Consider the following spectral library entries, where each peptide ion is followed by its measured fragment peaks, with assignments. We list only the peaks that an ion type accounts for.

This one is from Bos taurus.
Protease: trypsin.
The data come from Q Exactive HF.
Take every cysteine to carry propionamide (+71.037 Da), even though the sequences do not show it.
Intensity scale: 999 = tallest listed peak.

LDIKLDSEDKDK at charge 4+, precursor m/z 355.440
102.055   113 imm E, 129.102   999 y1-18, 130.086   237 y1-17, 147.113   539 y1, 187.108   45 y3-17(2+)
195.620   35 y3(2+), 201.123   853 a2, 229.118   124 b2, 244.128   108 y2-18, 244.621   31 y4-17(2+)
253.133   126 y4(2+), 262.139   151 y2, 359.850   49 y9(3+), 361.171   146 y6(2+), 390.232   97 y3
397.547   160 y10(3+), 435.889   92 y11(3+), 466.224   52 y8-18(2+), 470.297   56 b4, 475.225   173 y8(2+)
505.260   193 y4, 530.268   102 y9-18(2+), 616.295   42 y5-18, 634.306   68 y5, 721.335   115 y6
836.360   139 y7, 931.426   37 y8-18, 949.442   83 y8
Confidence in the match: almost certain

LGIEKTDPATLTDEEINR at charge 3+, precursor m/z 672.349
171.113   103 b2, 175.119   174 y1, 270.144   66 internal PAT, 284.197   53 b3, 289.162   111 y2
300.156   57 internal GIE, 402.248   171 y3, 413.240   118 b4, 427.735   57 b8(2+), 504.773   155 b10-18(2+)
513.774   90 b10(2+), 531.289   257 y4, 536.769   77 y9-18(2+), 660.330   385 y5, 666.339   65 precursor-18(3+)
757.413   270 b7, 775.357   654 y6, 858.396   75 y7-18, 876.404   999 y7, 925.495   207 b9
989.494   239 y8, 1008.528   258 b10-18, 1026.552   226 b10, 1090.538   169 y9, 1258.620   54 y11
Confidence in the match: almost certain

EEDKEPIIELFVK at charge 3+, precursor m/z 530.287
120.081   182 imm F, 129.102   355 y1-18, 130.086   111 y1-17, 147.113   308 y1, 183.149   174 internal PI-28
197.129   44 y3(2+), 211.144   57 internal PI, 215.139   164 internal IE-28, 228.170   50 y2-18, 231.097   76 a2
233.164   32 internal LF-28, 241.081   187 b2-18, 243.134   350 internal IE, 244.131   134 internal DK, 246.182   345 y2
259.093   33 b2, 261.161   140 internal LF, 337.185   33 internal KEP-18, 355.200   27 internal KEP, 355.653   56 b6-18(2+)
356.108   83 b3-18, 356.219   232 internal IIE, 364.656   32 b6(2+), 372.189   70 internal ELF-18, 373.173   50 internal EDK
374.732   73 y6(2+), 390.202   236 internal ELF, 393.250   310 y3, 470.223   102 internal DKEP, 479.805   39 y8(2+)
484.204   222 b4-18, 489.272   82 internal ELFV, 502.215   40 b4, 503.285   122 internal IELF, 506.334   500 y4
613.245   805 b5-18, 617.366   152 y5-18, 631.258   136 b5, 635.376   868 y5, 710.299   516 b6-18
728.309   138 b6, 748.461   999 y6, 823.381   487 b7-18, 841.396   119 b7, 861.538   64 y7
936.472   34 b8-18, 958.596   109 y8
Confidence in the match: almost certain

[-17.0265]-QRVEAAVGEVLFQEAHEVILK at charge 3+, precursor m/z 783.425
260.196   225 y2, 286.140   133 internal VGE, 638.325   277 b6, 737.385   276 b7, 738.443   191 y6
794.426   270 b8, 809.492   234 y7, 874.445   206 b16(2+), 923.457   999 b9, 938.533   224 y8
938.954   367 b17(2+), 988.493   503 b18(2+), 1022.520   702 b10, 1066.586   243 y9, 1135.606   508 b11
1213.649   348 y10, 1282.664   209 b12, 1326.731   162 y11
Confidence in the match: almost certain